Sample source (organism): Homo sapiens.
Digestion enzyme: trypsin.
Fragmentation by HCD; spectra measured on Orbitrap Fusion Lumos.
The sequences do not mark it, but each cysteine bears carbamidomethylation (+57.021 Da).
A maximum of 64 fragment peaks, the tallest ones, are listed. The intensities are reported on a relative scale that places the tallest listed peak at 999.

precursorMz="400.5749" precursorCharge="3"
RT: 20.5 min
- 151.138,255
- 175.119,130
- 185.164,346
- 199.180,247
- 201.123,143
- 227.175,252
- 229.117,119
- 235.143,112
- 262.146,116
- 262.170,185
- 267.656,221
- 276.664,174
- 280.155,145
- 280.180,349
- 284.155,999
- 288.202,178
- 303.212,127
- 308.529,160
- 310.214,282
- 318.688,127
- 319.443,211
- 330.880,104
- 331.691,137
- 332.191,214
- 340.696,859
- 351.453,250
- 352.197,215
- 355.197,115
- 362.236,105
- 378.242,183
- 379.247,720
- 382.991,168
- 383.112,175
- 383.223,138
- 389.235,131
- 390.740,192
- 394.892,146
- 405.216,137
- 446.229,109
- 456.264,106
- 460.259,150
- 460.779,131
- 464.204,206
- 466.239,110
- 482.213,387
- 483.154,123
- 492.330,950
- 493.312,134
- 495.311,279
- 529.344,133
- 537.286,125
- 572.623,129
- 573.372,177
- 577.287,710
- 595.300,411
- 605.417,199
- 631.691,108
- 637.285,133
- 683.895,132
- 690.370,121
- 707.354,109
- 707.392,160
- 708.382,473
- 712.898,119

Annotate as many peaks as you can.
y1 +K[+4.0251] at 151.14 | y2 +E at 280.18 | y3 +V at 379.25 | y4 +I at 492.33 | y5 +L at 605.42 | y5++ at 303.21 | b4 at 482.21 | b5 +I at 595.30 | b6 +L at 708.38 | y2-H2O at 262.17 | b4-H2O at 464.20 | b5-H2O at 577.29 | b6-H2O at 690.37 | int. HTI at 352.20

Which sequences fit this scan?
GWHTILIVEK[+4.0251]
Posterior probability: 99%

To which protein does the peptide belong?
Serine/threonine-protein kinase Nek9 (NEK9, Q8TD19), residues 717 to 726.

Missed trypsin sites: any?
Zero missed sites.

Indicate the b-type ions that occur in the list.
b4, b5 and b6.